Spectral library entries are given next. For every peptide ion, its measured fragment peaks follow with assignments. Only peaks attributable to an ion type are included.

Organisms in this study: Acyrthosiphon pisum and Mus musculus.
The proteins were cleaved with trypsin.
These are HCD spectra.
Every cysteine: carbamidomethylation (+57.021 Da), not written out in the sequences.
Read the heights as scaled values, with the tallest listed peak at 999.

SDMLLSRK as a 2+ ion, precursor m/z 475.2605
112.087 : 22 immonium R-NH3
129.102 : 48 y1-H2O
130.086 : 26 y1-NH3
147.113 : 36 y1
175.071 : 222 a2
199.180 : 80 int(LL-CO)
203.066 : 337 b2
217.137 : 195 int(ML-CO)
219.080 : 72 int(DM-CO)
227.175 : 31 int(LL)
245.133 : 48 int(ML)
247.075 : 51 int(DM)
286.187 : 33 y2-NH3
303.214 : 32 y2
306.112 : 24 a3
308.711 : 52 y5++
316.096 : 56 b3-H2O
334.107 : 209 b3
357.224 : 51 int(LSR)
373.219 : 69 y3-NH3
374.232 : 56 y6++
390.246 : 314 y3
431.744 : 38 y7++
447.191 : 26 b4
470.309 : 35 int(LLSR)
485.319 : 49 y4-H2O
486.303 : 74 y4-NH3
503.330 : 999 y4
598.403 : 37 y5-H2O
599.387 : 69 y5-NH3
616.414 : 855 y5
729.444 : 22 y6-H2O
730.427 : 40 y6-NH3
747.454 : 442 y6
862.481 : 75 y7
How sure: 99%

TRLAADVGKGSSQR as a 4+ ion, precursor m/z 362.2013
112.087 : 37 immonium R-NH3
158.092 : 34 y1-NH3
159.076 : 24 int(AD-CO)
175.119 : 193 y1
186.124 : 239 b3++
187.071 : 45 int(AD)
187.108 : 283 int(DV-CO)
215.102 : 35 int(DV)
240.146 : 24 b2-H2O
241.130 : 235 b2-NH3
258.156 : 304 b2
286.151 : 29 y2-NH3
303.178 : 33 y2
323.169 : 35 y6-NH3++
331.683 : 83 y6++
343.245 : 95 a3
354.214 : 31 b3-NH3
360.193 : 254 y7++
371.240 : 240 b3
390.210 : 61 y3
409.727 : 113 y8++
414.282 : 175 a4
442.277 : 409 b4
467.241 : 76 y9++
477.242 : 102 y4
485.319 : 84 a5
513.314 : 114 b5
516.252 : 43 y5-H2O
517.233 : 27 y5-NH3
534.263 : 999 y5
628.341 : 182 b6
662.358 : 89 y6
702.352 : 34 y7-NH3
719.379 : 352 y7
How sure: 99%

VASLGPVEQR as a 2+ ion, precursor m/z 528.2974
112.087 : 80 immonium R-NH3
143.118 : 305 a2
158.092 : 116 y1-NH3
171.113 : 293 b2
175.119 : 474 y1
240.134 : 186 b3-H2O
254.150 : 205 int(GPV)
258.145 : 176 b3
303.178 : 162 y2
314.674 : 119 y5++
432.220 : 151 y3
531.289 : 79 y4
628.341 : 452 y5
668.335 : 73 y6-NH3
685.363 : 999 y6
798.446 : 210 y7
885.479 : 544 y8
956.516 : 210 y9
How sure: 99%

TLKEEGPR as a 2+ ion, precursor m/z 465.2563
112.087 : 20 immonium R-NH3
158.092 : 24 y1-NH3
175.119 : 69 y1
187.144 : 846 a2
197.128 : 12 b2-H2O
215.139 : 53 b2
242.187 : 27 int(LK)
255.145 : 37 y2-NH3
272.172 : 22 y2
312.167 : 56 y3-NH3
329.193 : 258 y3
349.677 : 123 y6-NH3++
358.190 : 223 y6++
414.732 : 56 y7++
440.226 : 19 y4-H2O
441.209 : 14 y4-NH3
458.236 : 290 y4
472.276 : 22 b4
569.268 : 65 y5-H2O
570.250 : 20 y5-NH3
587.278 : 743 y5
697.362 : 20 y6-H2O
698.346 : 69 y6-NH3
715.373 : 999 y6
828.457 : 66 y7
How sure: 99%

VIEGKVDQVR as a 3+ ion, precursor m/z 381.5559
112.087 : 53 immonium R-NH3
158.092 : 85 y1-NH3
175.119 : 321 y1
185.165 : 562 a2
186.124 : 280 int(GK)
213.160 : 64 b2
215.139 : 148 int(IE-CO)
243.134 : 51 int(IE)
244.093 : 43 int(DQ)
257.161 : 44 y2-NH3
274.188 : 86 y2
297.156 : 79 int(EGK-H2O)
315.166 : 24 int(EGK)
343.161 : 58 int(VDQ)
364.209 : 32 y6-NH3++
372.722 : 93 y6++
384.235 : 28 y3-H2O
385.219 : 51 y3-NH3
401.233 : 140 y7++
402.246 : 397 y3
414.235 : 39 int(EGKV)
456.749 : 330 y8-H2O++
465.754 : 70 y8++
500.246 : 47 y4-NH3
517.273 : 811 y4
599.313 : 26 y5-NH3
616.341 : 999 y5
744.436 : 101 y6
784.430 : 34 y7-NH3
801.457 : 399 y7
912.491 : 24 y8-H2O
930.500 : 149 y8
How sure: 99%